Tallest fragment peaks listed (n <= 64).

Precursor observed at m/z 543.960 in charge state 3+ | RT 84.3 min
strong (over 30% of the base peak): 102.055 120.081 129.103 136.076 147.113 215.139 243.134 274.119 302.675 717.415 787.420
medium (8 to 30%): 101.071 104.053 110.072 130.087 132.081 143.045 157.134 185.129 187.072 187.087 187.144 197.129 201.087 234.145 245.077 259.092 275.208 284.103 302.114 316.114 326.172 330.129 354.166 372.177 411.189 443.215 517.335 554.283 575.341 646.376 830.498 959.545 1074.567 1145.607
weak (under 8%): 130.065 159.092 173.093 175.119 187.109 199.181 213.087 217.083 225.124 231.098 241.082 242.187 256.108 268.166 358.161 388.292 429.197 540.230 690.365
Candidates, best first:
1. LEELADEIAEEIKK (confidence 0.99)
Mods: none
Chemical formula: C71H120N16O27
Share of listed intensity explained: 49%
Backbone bonds with an ion: 12 of 13
Neutral mass: 1628.858 Da
Order taken from the database: L1-E2
Labelled peaks:
- y1, 147.11
- y2, 275.21
- y3, 388.29
- y4, 517.34
- y5, 646.38
- y6, 717.42
- y7, 830.50
- y8, 959.55
- y9, 1074.57
- y10, 1145.61
- b2, 243.13
- b3, 372.18
- y1-H2O, 129.10
- y1-NH3, 130.09
- b2-H2O, 225.12
- b3-H2O, 354.17
- a2, 215.14
- int. ADE, 316.11
- int. AEE, 330.13
- int. DEI, 358.16
- int. ELAD, 429.20
- int. EELA, 443.22
- Imm-E, 102.06

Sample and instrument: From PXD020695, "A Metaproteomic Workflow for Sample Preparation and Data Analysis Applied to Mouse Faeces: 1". Recorded for this sample: organism: mouse gut metagenome; material: faeces. Proteolysis: trypsin. Spectra were acquired by HCD fragmentation; the instrument was Q Exactive HF.